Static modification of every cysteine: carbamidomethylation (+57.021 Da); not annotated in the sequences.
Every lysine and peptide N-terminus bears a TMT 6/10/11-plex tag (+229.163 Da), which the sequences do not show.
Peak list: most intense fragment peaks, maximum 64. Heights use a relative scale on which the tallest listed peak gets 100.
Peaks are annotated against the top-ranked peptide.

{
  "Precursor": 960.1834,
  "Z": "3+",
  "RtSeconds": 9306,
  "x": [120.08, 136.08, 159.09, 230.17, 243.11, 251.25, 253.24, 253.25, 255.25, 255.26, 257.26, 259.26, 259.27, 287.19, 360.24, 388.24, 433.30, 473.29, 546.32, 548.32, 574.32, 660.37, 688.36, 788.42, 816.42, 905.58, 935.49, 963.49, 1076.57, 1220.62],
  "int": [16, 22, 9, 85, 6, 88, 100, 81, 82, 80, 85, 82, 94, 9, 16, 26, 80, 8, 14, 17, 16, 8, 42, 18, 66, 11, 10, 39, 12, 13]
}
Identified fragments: 433.30 y2 +GK, 548.32 y3 +N(deam), 905.58 y4 +K, 287.19 b1 +G, 388.24 b2 +T, 574.32 b3 +W, 688.36 b4 +N, 816.42 b5 +Q, 963.49 b6 +F, 1076.57 b7 +L, 1220.62 b9 +SG, 360.24 a2, 546.32 a3, 660.37 a4, 788.42 a5, 935.49 a6, 120.08 immonium F, 136.08 immonium Y, 159.09 immonium W, 230.17 intact tag
Potential peptides:
#1 GTWNQFLSGAYLQYDKN(deam)GK, probability 90%
Mass error: +0.5 ppm | Explained intensity: 43% | Bonds covered: 11 of 18 | Residues whose order the peaks leave open: S8-G9, A10-D15, G18-K19

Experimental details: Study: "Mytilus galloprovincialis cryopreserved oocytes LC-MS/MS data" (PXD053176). The sample was obtained from Mytilus galloprovincialis. Experimental condition: material: oocytes; multiplexed conditions: seawater control, DMSO 1.5 M, ethylene glycol 1.5 M, each cryoprotectant with flash freezing or monitored slow freezing; fraction: 8. Digestion enzyme: trypsin. Measurements were performed with LTQ Orbitrap Elite as the instrument.